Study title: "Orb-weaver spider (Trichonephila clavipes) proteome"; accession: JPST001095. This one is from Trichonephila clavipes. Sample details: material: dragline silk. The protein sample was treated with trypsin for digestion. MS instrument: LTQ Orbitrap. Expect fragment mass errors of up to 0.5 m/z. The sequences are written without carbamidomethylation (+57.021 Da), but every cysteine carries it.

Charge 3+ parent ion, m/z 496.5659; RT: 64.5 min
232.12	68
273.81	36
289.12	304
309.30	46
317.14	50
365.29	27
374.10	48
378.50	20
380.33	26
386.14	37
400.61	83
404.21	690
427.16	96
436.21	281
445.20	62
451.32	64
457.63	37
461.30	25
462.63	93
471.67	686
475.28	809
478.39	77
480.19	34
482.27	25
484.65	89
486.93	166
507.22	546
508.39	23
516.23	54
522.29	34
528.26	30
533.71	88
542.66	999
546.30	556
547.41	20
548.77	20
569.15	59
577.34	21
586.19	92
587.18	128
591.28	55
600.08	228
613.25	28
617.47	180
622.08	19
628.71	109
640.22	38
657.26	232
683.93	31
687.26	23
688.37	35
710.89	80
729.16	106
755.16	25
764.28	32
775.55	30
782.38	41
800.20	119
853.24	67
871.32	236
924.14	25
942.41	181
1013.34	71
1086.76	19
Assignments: 232.12 = y2; 289.12 = y3; 404.21 = y4; 475.28 = y5; 546.30 = y6; 617.47 = y7; 688.37 = y8; 380.33 = y9++; 451.32 = y11++; 486.93 = y12++; 522.29 = y13++; 586.19 = y15++; 687.26 = y17++; 317.14 = b4; 374.10 = b5; 445.20 = b6; 516.23 = b7; 587.18 = b8; 729.16 = b10; 365.29 = b10++; 800.20 = b11; 400.61 = b11++; 871.32 = b12; 436.21 = b12++; 942.41 = b13; 471.67 = b13++; 1013.34 = b14; 507.22 = b14++; 542.66 = b15++; 628.71 = b17++; 657.26 = b18++; 386.14 = y4-H2O; 528.26 = y6-H2O; 569.15 = b8-H2O; 640.22 = b9-H2O; 462.63 = b13-H2O++; 533.71 = b15-H2O++; 427.16 = b6-H2O or b12-H2O++; 600.08 = b16++ or y7-NH3; 547.41 = y6 isotope
Proposed sequence: GGDSGAAAAAAAAAADGGR, 99%
Chemical formula: C57H94N22O25; Theoretical neutral mass: 1486.6760 Da; Protein's organism: Trichonephila clavipes; Residues the ladder does not order: D3-S4